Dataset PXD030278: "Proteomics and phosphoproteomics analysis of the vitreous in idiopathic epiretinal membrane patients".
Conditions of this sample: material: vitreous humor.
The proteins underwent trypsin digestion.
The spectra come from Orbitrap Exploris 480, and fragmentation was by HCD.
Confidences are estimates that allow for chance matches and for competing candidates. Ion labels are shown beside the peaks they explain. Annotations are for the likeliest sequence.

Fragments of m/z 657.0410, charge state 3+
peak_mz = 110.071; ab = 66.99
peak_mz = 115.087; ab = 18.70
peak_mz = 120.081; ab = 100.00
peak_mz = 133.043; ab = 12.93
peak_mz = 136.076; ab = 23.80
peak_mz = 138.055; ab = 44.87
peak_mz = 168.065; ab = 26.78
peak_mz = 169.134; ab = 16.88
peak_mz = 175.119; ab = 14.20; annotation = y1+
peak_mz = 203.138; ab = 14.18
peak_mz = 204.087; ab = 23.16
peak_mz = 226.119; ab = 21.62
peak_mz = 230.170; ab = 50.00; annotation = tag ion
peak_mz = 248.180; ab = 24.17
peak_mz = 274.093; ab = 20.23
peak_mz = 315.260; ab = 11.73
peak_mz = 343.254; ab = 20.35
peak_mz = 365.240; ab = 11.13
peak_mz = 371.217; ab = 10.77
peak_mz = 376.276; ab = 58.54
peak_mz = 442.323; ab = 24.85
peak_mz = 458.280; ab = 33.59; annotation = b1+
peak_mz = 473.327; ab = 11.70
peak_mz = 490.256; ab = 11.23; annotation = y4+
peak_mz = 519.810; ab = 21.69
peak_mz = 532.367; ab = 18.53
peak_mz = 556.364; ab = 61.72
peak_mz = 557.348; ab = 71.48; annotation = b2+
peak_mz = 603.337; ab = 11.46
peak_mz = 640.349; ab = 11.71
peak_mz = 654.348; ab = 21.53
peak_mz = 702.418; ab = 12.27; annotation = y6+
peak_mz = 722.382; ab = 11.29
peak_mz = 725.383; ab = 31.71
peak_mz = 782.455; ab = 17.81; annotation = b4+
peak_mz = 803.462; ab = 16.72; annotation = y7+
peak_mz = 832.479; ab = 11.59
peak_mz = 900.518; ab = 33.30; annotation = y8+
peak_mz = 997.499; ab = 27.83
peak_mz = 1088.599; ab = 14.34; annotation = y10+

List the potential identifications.
[TMT6plex]-K[Succinyl]VPQVSTPTLVEVSR, fairly high, 90%

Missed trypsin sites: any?
None present.

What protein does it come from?
Albumin (ALB, P02768), residues 438 to 452; the same sequence is also encoded elsewhere (other genes: 1).

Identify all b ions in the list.
b1, b2 and b4.